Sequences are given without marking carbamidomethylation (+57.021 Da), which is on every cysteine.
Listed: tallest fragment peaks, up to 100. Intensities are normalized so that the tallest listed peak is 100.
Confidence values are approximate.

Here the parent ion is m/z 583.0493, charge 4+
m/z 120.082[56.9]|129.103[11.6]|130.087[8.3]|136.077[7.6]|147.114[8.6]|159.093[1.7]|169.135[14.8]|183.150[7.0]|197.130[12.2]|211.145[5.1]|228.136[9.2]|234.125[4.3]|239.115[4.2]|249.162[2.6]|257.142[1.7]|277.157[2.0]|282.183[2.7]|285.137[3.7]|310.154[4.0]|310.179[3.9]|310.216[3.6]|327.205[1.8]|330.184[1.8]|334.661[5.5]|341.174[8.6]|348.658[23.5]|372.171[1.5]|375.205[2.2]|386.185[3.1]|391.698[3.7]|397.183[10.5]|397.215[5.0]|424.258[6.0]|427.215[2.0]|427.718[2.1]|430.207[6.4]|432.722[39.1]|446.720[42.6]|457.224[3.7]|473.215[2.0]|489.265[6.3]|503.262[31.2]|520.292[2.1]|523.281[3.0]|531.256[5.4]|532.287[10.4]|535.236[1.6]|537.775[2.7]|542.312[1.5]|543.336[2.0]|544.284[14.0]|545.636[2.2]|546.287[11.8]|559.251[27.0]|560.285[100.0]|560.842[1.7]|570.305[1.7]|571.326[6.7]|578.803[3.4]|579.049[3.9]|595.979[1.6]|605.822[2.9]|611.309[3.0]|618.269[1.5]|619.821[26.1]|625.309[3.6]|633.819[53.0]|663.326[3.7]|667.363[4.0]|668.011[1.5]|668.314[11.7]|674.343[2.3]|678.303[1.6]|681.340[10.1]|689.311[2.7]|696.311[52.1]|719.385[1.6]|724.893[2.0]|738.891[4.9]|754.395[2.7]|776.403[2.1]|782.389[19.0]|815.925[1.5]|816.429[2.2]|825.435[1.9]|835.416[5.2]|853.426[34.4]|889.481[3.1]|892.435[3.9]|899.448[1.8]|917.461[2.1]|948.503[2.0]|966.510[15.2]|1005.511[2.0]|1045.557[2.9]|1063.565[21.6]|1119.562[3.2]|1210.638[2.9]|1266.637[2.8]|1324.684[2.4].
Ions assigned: 120.082 imm(F), 129.103 y1-H2O+, 130.087 y1-NH3+, 136.077 imm(Y), 147.114 y1+, 169.135 int PV-CO, 183.150 int PL-CO, 197.130 int PV, 211.145 int PL, 228.136 int IN, 239.115 int TH, 257.142 int HF-CO, 282.183 int PLA, 285.137 int HF, 310.154 int ATH, 310.179 y2+, 310.216 int PVI, 327.205 int VIN, 341.174 y5++, 348.658 b6++, 372.171 int HFS, 375.205 int INF, 386.185 int THF, 391.698 y6++, 397.183 b7++, 397.215 y3+, 424.258 int PVIN, 427.215 y7++, 427.718 y7++ iso1, 430.207 b4+, 446.720 b8++, 457.224 int ATHF, 473.215 int THFS, 503.262 b9++, 520.292 int PLATH, 523.281 y9-H2O++, 531.256 a5+, 532.287 y9++, 535.236 int HFSY, 544.284 y4+, 559.251 b5+, 560.285 b10++, 571.326 int PVINF, 578.803 precursor-NH3++++, 579.049 precursor-NH3++++ iso1, 595.979 b16+++, 605.822 y10++, 625.309 b11-NH3++, 633.819 b11++, 663.326 y5-H2O+, 667.363 int PLATHF, 668.314 a6+, 678.303 b6-H2O+, 681.340 y5+, 696.311 b6+, 719.385 y12++, 738.891 b13++, 782.389 y6+, 815.925 b15-H2O++, 816.429 b15-H2O++ iso1, 835.416 y7-H2O+, 853.426 y7+, 892.435 b8+, 948.503 y8-H2O+, 966.510 y8+, 1005.511 b9+, 1045.557 y9-H2O+, 1063.565 y9+, 1119.562 b10+, 1210.638 y10+, 1266.637 b11+, 1324.684 y11+
Candidate sequences:
* RGSEEHPVINFPLATHFSYK (prob. 0.99)
Explained intensity: 85%
Backbone bonds with an ion: 16 of 19
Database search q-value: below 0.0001
Protein match: Single-stranded DNA-binding protein, mitochondrial (LOC113508427, A0A7E5X262)
Observed mass: 2328.168 Da
Order taken from the database: R1-E4

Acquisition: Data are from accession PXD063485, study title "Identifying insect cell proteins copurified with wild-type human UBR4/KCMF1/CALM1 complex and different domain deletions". Origin (species): Trichoplusia ni. Conditions of this sample: strain: High Five cells; material: purified recombinant human UBR4/KCMF1/CALM1 complex with copurified insect proteins; extract: HisTrap affinity and size-exclusion purification. Proteins were proteolysed with trypsin. MS instrument: Orbitrap Exploris 480 | fragmentation: HCD.